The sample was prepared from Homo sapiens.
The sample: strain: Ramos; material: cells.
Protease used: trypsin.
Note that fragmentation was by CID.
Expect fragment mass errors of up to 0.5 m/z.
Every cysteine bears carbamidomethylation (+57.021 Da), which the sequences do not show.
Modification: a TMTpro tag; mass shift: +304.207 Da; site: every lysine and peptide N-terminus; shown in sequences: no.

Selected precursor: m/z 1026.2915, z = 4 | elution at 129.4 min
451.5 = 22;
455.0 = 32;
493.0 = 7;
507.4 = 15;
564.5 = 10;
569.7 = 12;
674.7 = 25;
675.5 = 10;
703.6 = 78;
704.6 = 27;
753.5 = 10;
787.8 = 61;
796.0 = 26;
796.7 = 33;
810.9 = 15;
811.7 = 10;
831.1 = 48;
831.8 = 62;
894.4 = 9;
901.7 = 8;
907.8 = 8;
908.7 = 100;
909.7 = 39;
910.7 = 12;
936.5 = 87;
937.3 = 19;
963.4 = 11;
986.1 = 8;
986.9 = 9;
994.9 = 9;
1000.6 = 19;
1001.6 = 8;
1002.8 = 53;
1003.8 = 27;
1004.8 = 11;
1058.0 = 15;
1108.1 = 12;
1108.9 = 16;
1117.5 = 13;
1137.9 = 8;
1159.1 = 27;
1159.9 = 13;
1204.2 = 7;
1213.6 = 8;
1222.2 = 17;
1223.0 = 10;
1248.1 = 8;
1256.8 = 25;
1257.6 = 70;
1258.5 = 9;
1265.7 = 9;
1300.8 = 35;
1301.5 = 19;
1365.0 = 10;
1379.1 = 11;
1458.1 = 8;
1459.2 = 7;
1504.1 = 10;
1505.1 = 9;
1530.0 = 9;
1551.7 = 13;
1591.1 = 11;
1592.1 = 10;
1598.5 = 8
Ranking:
#1 AMPVPTTPEFQSPVTTDQPISPEPITQPSCIK (prob. 0.99)
Chemical formula: C170[13C]14H295N39[15N]4O57S2
Error: +1.7 ppm
Matched intensity: 52%
Protein match: Mediator of DNA damage checkpoint protein 1 (MDC1, Q14676)
Location: 1691-1722
Protein's organism: Homo sapiens
Precursor neutral mass: 4101.137 Da
Matched peaks: 451.5 = y1+; 455.0 = y5++; 507.4 = b2+; 564.5 = y2+; 569.7 = y7++; 674.7 = y9++; 703.6 = b4+; 704.6 = b4+ isotope; 787.8 = y11++; 811.7 = y4+; 831.1 = y12++; 901.7 = b6+; 908.7 = y5+; 909.7 = y5+ isotope; 936.5 = y14++; 986.1 = b16-H2O++; 1002.8 = b7+; 1003.8 = b7+ isotope; 1058.0 = y16++; 1137.9 = y7+; 1591.1 = b12+; 1592.1 = b12+ isotope